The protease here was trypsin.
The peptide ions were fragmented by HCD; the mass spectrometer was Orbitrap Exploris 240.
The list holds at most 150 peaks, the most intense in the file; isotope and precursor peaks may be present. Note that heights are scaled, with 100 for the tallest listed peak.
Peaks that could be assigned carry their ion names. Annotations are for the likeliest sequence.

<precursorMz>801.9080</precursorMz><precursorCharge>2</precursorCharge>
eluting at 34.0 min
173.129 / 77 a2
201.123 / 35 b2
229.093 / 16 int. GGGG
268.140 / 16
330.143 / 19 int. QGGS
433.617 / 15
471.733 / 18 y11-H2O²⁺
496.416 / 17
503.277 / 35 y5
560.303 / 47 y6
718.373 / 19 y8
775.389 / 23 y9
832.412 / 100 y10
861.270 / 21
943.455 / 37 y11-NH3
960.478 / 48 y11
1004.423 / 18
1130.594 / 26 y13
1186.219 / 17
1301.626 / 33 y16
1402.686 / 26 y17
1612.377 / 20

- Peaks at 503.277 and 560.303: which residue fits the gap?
  The residue mass of glycine (G) is 57.021, which matches the gap of 57.026.

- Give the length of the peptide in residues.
  Residue count: 19.

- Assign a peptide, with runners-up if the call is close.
  SLTGGGGLQGGSAGPSTAK (prob. 0.99)

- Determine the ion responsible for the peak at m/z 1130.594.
  Assignment for m/z 1130.594: y13, i.e. the last 13 residues (GLQGGSAGPSTAK), charge 1+.

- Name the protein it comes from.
  Uncharacterized protein (EAY07_15845, A0AAW4AYI9, Vibrio anguillarum), residues 7 to 25.

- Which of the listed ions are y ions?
  y5, y6, y8, y9, y10, y11, y13, y16 and y17.